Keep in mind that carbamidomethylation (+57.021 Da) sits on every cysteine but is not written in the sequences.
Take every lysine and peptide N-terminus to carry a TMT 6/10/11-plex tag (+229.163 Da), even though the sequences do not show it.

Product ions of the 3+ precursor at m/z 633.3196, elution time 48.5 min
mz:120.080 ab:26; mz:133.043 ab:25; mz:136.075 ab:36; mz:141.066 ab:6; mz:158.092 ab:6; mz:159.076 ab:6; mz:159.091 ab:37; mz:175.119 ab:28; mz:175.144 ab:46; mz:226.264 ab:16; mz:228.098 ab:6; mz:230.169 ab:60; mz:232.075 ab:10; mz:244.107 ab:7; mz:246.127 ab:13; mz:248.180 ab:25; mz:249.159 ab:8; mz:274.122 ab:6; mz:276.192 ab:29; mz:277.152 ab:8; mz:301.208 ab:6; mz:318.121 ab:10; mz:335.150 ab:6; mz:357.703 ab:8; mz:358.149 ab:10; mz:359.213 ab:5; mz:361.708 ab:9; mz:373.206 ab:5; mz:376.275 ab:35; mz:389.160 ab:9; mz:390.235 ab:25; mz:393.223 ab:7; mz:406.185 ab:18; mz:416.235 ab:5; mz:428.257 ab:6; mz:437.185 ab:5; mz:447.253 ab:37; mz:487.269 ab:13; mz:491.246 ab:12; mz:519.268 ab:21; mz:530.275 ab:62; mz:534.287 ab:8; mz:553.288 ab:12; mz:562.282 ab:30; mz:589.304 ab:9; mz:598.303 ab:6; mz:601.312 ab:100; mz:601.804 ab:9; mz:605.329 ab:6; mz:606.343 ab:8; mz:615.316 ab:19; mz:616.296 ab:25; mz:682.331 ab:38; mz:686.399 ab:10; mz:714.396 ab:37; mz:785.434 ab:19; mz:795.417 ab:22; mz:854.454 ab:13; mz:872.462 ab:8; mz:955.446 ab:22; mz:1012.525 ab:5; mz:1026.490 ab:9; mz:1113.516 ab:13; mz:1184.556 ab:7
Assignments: 601.312 [b4+], 530.275 [b3+], 230.169 [intact tag], 682.331 [y5+], 714.396 [b5+], 136.075 [imm Y], 175.119 [y1+], 390.235 [internal-LYI], 133.043 [imm C(cam)], 955.446 [y7+], 795.417 [y6+], 519.268 [y4+], 785.434 [b6+], 406.185 [y3+], 246.127 [internal-CL-CO], 1113.516 [y9+], 854.454 [b7-H2O+], 318.121 [y2-NH3+], 686.399 [a5+], 232.075 [internal-AC], 1026.490 [y8+], 389.160 [y3-NH3+], 249.159 [internal-LY-CO], 872.462 [b7+], 277.152 [internal-LY], 1184.556 [y10+], 274.122 [internal-CL], 335.150 [y2+], 158.092 [y1-NH3+], 159.076 [internal-AS], 141.066 [internal-AS-H2O], 301.208 [b1+], 437.185 [internal-CLY]
Peptide: ANDAIASACLYIACR
Posterior probability: 99%
PTMs: only the fixed ones
Calculated monoisotopic mass: 1896.9389 Da
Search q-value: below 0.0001
Taxon: Homo sapiens
Measured neutral mass: 1896.937 Da

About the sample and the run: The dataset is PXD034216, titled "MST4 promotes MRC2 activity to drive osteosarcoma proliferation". Sample origin: Homo sapiens. The sample: strain: SaOS-2; material: osteosarcoma cells; tmt mix: MST4 overexpression and empty vector control, three replicates each. enzyme=trypsin. The instrument in this experiment was Orbitrap Fusion; ions were fragmented by HCD.